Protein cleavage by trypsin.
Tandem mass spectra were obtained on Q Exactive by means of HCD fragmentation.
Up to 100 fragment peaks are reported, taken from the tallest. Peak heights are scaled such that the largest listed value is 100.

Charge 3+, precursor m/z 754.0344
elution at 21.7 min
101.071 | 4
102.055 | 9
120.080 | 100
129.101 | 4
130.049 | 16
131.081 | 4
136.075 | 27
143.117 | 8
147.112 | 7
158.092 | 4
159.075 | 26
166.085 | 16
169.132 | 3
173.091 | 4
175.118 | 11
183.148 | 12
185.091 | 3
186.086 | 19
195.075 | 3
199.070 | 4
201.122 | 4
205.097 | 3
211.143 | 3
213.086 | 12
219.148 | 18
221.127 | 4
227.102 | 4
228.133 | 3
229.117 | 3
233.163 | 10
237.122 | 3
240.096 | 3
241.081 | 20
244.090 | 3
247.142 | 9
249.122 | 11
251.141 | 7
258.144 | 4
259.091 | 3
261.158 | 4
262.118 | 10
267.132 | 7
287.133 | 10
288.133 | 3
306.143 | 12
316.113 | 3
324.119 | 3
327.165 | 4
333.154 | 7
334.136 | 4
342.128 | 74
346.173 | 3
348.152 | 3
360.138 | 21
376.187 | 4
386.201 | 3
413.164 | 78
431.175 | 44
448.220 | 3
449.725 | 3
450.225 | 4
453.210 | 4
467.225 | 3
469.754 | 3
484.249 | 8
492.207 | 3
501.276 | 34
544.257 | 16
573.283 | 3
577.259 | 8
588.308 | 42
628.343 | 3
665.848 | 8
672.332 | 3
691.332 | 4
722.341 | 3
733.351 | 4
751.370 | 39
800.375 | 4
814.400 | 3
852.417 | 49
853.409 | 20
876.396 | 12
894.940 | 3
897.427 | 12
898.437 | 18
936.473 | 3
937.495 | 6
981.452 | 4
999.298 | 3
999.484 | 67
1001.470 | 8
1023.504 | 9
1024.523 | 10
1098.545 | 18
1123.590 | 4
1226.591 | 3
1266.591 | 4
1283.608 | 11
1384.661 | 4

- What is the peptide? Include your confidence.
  {"[Acetyl]-SETAIFNATGQVFTYSPQTR": "confident, 99%"}

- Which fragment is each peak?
  m/z 175.118: y1
m/z 501.276: y4
m/z 251.141: y4^2+
m/z 588.308: y5
m/z 751.370: y6
m/z 376.187: y6^2+
m/z 852.417: y7
m/z 999.484: y8
m/z 1098.545: y9
m/z 130.049: b1
m/z 259.091: b2
m/z 360.138: b3
m/z 431.175: b4
m/z 544.257: b5
m/z 691.332: b6
m/z 876.396: b8
m/z 158.092: y1-NH3
m/z 484.249: y4-NH3
m/z 733.351: y6-H2O
m/z 1266.591: y11-NH3
m/z 241.081: b2-H2O
m/z 342.128: b3-H2O
m/z 413.164: b4-H2O
m/z 102.055: a1
m/z 131.081: int(TG-CO)
m/z 159.075: int(TG)
m/z 173.091: int(TA)
m/z 185.091: int(SP)
m/z 186.086: int(NA)
m/z 219.148: int(VF-CO)
m/z 221.127: int(FT-CO)
m/z 228.133: int(QV)
m/z 233.163: int(IF-CO)
m/z 247.142: int(VF)
m/z 249.122: int(FT)
m/z 261.158: int(IF)
m/z 262.118: int(FN)
m/z 287.133: int(NAT)
m/z 327.165: int(PQT)
m/z 333.154: int(FNA)
m/z 348.152: int(YSP)
m/z 386.201: int(TGQV)
m/z 101.071: imm. Q
m/z 120.080: imm. F
m/z 136.075: imm. Y

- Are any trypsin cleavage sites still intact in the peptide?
  Missed cleavages: none.

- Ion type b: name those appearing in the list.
  b1, b2, b3, b4, b5, b6 and b8.

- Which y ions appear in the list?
  y1, y4, y5, y6, y7, y8 and y9.